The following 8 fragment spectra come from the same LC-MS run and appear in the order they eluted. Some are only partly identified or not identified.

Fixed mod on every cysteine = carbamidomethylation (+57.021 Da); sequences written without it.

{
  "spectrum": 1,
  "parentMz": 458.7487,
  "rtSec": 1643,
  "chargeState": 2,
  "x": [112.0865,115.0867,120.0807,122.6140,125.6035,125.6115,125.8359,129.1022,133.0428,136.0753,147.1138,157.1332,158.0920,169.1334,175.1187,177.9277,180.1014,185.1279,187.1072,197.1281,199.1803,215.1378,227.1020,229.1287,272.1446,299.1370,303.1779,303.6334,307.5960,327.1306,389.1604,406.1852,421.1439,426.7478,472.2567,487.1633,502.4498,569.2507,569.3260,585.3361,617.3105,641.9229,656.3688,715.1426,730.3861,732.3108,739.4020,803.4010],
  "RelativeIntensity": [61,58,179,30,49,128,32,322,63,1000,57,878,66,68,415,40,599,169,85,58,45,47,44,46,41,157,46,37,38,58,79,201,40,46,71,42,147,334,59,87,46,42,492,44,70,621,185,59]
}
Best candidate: LM[+15.9949]ALREPA, moderate
Peak labels:
mz,ion
112.0865,R-NH3 immonium
187.1072,y2
197.1281,b2-CH4SO
426.7478,prec-CH4SO++
472.2567,y4
585.3361,y5
656.3688,y6
730.3861,b6
739.4020,y7-CH4SO
803.4010,y7

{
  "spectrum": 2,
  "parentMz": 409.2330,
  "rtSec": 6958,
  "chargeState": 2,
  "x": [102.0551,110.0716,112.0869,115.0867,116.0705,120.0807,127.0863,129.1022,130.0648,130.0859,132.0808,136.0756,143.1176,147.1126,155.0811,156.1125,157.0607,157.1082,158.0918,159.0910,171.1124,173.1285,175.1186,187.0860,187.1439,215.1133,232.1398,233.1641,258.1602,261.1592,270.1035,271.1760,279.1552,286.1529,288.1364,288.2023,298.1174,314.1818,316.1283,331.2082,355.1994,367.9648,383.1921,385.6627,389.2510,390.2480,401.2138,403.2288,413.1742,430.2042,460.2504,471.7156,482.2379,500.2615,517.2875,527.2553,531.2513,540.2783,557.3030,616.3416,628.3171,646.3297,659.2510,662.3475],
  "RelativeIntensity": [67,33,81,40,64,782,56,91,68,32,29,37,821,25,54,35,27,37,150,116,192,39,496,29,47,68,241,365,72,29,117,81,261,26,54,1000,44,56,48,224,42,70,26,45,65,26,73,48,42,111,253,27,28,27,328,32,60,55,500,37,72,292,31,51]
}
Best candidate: LFPGDLR, very high
PTMs: none
Share of listed intensity explained: 50%
Protein's organism: Homo sapiens
Peak labels:
mz,ion
112.0869,R-NH3 immonium
120.0807,F immonium
127.0863,int. PG-CO
155.0811,int. PG
157.1082,y1-H2O
158.0918,y1-NH3
175.1186,y1
233.1641,a2
261.1592,b2
271.1760,y2-NH3
279.1552,y5++
288.2023,y2
383.1921,int. PGDL
403.2288,y3
460.2504,y4
540.2783,y5-NH3
557.3030,y5

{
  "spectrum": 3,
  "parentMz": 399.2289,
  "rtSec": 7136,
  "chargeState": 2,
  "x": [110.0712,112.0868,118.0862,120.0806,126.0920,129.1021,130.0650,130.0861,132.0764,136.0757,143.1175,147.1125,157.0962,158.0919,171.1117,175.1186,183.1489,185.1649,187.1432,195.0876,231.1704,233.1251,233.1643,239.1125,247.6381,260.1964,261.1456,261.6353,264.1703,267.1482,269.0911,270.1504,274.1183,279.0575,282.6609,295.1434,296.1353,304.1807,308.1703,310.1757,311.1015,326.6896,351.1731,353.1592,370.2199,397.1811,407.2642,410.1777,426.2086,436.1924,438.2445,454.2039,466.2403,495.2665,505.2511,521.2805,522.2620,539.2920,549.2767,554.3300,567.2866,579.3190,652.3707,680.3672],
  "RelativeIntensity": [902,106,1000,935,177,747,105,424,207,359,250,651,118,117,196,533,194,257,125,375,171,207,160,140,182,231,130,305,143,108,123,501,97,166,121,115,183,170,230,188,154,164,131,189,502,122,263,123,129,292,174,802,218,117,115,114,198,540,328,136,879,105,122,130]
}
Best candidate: TGTHGLLV, high
PTMs: none
Share of listed intensity explained: 33%
Protein's organism: Homo sapiens
Peak labels:
mz,ion
110.0712,H immonium
118.0862,y1
231.1704,y2
296.1353,int. GTH
308.1703,int. HGL
397.1811,b4
426.2086,a5
436.1924,b5-H2O
454.2039,b5
539.2920,a6
549.2767,b6-H2O
567.2866,b6
680.3672,b7

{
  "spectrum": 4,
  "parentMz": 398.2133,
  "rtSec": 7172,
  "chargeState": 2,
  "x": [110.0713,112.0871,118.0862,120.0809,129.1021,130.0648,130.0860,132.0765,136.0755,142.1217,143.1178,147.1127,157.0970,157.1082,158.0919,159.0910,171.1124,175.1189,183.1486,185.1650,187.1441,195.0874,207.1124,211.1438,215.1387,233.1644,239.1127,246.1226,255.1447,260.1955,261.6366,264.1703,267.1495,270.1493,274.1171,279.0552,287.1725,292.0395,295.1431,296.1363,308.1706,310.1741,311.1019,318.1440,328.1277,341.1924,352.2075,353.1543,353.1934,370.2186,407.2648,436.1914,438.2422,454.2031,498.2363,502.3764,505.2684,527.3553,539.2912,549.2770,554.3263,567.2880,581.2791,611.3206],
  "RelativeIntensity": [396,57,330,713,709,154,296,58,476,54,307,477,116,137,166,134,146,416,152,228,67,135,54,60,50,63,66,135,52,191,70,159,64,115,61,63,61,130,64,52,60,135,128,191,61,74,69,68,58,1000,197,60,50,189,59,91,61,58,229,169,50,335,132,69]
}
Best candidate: NLEPHGK isolated at M+1, very high
PTMs: none
Share of listed intensity explained: 23%
Protein's organism: Homo sapiens
Peak labels:
mz,ion
110.0713,H immonium
129.1021,y1-H2O
130.0860,y1-NH3
147.1127,y1
341.1924,y3
438.2422,y4
549.2770,y5-H2O
567.2880,y5

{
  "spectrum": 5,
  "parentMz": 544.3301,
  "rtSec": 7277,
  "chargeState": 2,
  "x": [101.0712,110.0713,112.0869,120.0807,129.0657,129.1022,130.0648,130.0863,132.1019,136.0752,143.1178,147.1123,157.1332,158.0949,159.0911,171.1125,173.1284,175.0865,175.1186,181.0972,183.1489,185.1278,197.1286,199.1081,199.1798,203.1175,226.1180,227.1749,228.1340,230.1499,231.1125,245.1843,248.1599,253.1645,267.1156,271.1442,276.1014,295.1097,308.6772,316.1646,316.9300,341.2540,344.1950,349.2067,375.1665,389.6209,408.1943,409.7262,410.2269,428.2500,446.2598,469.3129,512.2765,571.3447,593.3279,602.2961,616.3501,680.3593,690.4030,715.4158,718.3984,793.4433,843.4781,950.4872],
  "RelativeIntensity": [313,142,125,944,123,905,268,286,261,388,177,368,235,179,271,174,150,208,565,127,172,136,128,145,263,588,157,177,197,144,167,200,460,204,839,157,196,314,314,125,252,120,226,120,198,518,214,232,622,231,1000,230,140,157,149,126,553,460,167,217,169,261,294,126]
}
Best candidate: KIVGAM[+15.9949]VQII, high
PTMs: oxidation on M6
Share of listed intensity explained: 15%
Protein's organism: Homo sapiens
Peak labels:
mz,ion
101.0712,Q immonium
132.1019,y1
227.1749,y2-H2O
245.1843,y2
308.6772,b6++
341.2540,b3
349.2067,b7-H2O++
469.3129,b5
616.3501,b6
715.4158,b7
843.4781,b8

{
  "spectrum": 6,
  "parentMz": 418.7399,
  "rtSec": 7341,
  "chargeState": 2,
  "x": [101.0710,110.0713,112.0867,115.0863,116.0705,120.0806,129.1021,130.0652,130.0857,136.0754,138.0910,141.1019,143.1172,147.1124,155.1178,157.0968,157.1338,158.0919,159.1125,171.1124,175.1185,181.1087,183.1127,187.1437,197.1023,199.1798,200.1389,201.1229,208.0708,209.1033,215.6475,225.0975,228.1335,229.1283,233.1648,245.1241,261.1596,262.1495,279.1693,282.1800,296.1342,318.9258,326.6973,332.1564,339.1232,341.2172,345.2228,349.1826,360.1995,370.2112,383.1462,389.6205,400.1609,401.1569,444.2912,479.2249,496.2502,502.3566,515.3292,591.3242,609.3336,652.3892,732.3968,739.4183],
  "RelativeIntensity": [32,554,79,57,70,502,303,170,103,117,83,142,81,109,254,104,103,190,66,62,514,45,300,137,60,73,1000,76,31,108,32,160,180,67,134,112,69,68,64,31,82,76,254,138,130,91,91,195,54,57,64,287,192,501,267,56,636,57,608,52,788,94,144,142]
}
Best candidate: PSHAVVAR, very high
PTMs: none
Share of listed intensity explained: 28%
Peak labels:
mz,ion
110.0713,H immonium
112.0867,R-NH3 immonium
157.0968,a2
158.0919,y1-NH3
175.1185,y1
229.1283,y2-NH3
296.1342,int. SHA
326.6973,y6++
341.2172,int. AVVA
345.2228,y3
370.2112,y7++
444.2912,y4
515.3292,y5
591.3242,b6
652.3892,y6
739.4183,y7

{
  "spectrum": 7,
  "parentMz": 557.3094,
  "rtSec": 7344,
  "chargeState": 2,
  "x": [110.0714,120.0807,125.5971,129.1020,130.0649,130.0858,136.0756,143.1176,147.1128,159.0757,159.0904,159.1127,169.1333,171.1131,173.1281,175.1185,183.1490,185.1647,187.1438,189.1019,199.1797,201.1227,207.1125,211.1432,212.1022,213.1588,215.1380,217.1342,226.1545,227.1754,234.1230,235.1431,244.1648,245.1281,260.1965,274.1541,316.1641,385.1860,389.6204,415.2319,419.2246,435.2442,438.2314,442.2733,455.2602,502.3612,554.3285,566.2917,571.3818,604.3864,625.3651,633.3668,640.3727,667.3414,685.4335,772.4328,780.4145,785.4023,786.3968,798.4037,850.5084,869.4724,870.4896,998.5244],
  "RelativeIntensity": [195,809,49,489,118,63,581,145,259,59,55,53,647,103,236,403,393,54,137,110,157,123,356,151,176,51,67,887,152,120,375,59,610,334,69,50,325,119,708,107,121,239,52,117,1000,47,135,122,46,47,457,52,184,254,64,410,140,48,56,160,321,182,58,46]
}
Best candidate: LMPFAVPNPK, very high
PTMs: none
Share of listed intensity explained: 44%
Protein's organism: Homo sapiens
Peak labels:
mz,ion
120.0807,F immonium
129.1020,y1-H2O
130.0858,y1-NH3
147.1128,y1
217.1342,a2
226.1545,y2-H2O
244.1648,y2
245.1281,b2
316.1641,int. PFA
415.2319,int. PFAV
435.2442,y8++
438.2314,y4-NH3
455.2602,y4
554.3285,y5
625.3651,y6
772.4328,y7

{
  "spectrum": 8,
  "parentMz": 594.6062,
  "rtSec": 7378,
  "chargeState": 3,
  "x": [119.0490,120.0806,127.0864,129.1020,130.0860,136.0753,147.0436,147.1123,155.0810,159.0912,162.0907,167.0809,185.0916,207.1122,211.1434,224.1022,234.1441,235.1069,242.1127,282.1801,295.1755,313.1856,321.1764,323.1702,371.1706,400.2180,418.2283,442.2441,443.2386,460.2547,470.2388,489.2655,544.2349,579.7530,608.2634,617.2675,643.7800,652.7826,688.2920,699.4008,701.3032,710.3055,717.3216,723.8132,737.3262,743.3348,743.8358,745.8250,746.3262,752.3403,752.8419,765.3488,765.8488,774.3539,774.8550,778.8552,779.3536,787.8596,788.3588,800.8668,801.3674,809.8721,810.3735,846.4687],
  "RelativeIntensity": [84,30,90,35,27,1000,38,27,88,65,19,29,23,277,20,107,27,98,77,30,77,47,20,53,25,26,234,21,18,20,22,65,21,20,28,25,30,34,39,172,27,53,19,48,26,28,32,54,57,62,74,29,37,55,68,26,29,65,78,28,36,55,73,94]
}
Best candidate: unassigned

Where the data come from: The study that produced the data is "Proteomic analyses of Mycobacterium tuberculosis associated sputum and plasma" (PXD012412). Species listed for the study: Mycobacterium tuberculosis and Homo sapiens. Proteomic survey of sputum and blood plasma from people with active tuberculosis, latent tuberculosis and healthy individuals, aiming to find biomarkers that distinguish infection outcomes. Recorded for this sample: extract: FASP tryptic digest. The peptides result from digestion with trypsin. Instrument: Q Exactive; fragmentation: HCD.